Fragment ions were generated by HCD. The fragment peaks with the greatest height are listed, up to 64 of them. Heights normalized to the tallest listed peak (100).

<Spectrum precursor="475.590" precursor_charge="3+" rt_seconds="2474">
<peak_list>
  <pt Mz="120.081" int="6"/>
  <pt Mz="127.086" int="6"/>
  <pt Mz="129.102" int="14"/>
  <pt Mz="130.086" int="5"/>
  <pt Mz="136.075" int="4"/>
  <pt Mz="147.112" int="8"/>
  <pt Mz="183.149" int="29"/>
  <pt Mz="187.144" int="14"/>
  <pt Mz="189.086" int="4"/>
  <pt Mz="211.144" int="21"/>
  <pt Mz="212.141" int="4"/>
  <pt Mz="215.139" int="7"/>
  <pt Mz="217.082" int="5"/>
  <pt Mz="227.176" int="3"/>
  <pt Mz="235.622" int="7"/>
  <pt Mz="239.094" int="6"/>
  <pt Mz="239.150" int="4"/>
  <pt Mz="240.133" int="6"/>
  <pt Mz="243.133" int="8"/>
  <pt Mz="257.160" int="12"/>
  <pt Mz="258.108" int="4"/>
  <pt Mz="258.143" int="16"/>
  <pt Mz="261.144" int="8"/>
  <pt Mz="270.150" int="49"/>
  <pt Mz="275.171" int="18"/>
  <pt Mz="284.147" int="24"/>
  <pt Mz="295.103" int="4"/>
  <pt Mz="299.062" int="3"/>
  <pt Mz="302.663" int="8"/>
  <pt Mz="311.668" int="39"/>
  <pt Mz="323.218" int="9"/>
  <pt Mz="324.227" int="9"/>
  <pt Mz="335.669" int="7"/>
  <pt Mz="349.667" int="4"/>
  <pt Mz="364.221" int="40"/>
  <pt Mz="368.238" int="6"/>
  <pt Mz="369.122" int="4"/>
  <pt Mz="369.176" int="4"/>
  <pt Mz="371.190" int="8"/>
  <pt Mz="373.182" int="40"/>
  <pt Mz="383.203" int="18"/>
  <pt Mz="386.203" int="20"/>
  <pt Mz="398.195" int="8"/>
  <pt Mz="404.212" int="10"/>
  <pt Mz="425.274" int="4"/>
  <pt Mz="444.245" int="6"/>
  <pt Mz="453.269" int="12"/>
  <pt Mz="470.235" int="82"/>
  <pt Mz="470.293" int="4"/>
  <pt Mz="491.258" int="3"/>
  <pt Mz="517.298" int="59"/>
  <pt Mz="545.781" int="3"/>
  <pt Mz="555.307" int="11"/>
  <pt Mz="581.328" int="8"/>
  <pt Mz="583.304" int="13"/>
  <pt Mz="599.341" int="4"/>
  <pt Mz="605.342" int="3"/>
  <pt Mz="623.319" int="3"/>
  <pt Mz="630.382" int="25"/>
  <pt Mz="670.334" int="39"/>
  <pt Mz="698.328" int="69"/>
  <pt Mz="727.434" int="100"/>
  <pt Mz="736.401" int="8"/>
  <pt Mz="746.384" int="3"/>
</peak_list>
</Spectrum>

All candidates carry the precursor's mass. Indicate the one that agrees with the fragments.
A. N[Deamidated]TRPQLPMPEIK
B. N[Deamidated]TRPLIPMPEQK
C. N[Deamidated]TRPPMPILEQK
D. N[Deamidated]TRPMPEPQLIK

C fits best. Matched b and y ions per candidate: 5 for A, 7 for B, 15 for C and 10 for D.

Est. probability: 99%
What each peak is:
129.102: y1-H2O
130.086: y1-NH3
147.112: y1
183.149: int(PI-CO)
189.086: a2
211.144: int(PI)
215.139: int(LE-CO)
217.082: b2
227.176: int(IL)
235.622: b4 2+
243.133: int(LE)
257.160: y2-H2O
258.108: int(EQ)
258.143: y2-NH3
275.171: y2
284.147: b5 2+
324.227: int(PIL)
349.667: b6 2+
364.221: y6 2+
371.190: int(LEQ)
373.182: b3
386.203: y3-H2O
398.195: b7 2+
404.212: y3
453.269: int(PILE)
470.235: b4
517.298: y4
581.328: int(PILEQ)
630.382: y5
670.334: a6
698.328: b6
727.434: y6